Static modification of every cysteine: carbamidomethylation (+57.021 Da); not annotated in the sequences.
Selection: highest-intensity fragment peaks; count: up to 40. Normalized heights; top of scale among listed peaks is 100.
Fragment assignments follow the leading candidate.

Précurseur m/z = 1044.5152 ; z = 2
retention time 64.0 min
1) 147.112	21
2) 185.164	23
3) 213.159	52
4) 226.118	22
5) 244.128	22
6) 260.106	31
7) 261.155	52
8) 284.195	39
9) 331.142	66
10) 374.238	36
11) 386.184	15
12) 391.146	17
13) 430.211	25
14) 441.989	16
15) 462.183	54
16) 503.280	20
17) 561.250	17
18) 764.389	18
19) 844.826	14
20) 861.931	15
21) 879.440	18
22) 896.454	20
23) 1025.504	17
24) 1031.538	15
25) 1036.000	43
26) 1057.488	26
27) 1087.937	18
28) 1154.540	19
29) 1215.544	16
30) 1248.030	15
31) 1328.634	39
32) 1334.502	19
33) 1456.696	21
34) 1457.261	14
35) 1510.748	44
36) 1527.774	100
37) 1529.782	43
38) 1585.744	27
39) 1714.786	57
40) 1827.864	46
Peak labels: y1 = 147.112; int PQ = 226.118; y2-NH3 = 244.128; int MQ = 260.106; y2 = 261.155; b3 = 331.142; y3 = 374.238; int MQM = 391.146; b4 = 462.183; y4 = 503.280; b5 = 561.250; y13++ = 764.389; y15++ = 879.440; y9 = 1031.538; prec-NH3++ = 1036.000; b9 = 1057.488; b12 = 1328.634; b13 = 1456.696; y13-NH3 = 1510.748; y13 = 1527.774; b14 = 1585.744; b15 = 1714.786; b16 = 1827.864
Top hit: AMQMVPQRDSALQEELNK
Match confidence: 99%
Modified residues: none
Chemical formula: C86H146N26O30S2
Precursor error: +0.9 ppm
Cleavages seen: 10 of 17
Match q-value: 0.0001
From protein: Actinin alpha 4 (ACTN4, A0A671W9K9)
Protein positions: 682-699
Taxon: Sparus aurata
Neutral mass: 2087.016 Da
Order not fixed by the main ion series: A1-Q3, P6-D9, S10-L12

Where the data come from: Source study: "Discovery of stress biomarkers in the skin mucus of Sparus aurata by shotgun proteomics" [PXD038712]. The origin of the sample is Sparus aurata. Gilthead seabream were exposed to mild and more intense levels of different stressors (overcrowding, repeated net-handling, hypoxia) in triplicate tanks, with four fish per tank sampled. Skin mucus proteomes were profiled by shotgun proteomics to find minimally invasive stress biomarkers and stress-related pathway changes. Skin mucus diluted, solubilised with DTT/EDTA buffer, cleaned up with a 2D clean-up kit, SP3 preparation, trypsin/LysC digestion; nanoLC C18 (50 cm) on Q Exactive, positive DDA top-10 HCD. Sample conditions: material: skin mucus; treatment: hypoxia. Proteolytic enzyme: trypsin. Data were collected on Q Exactive.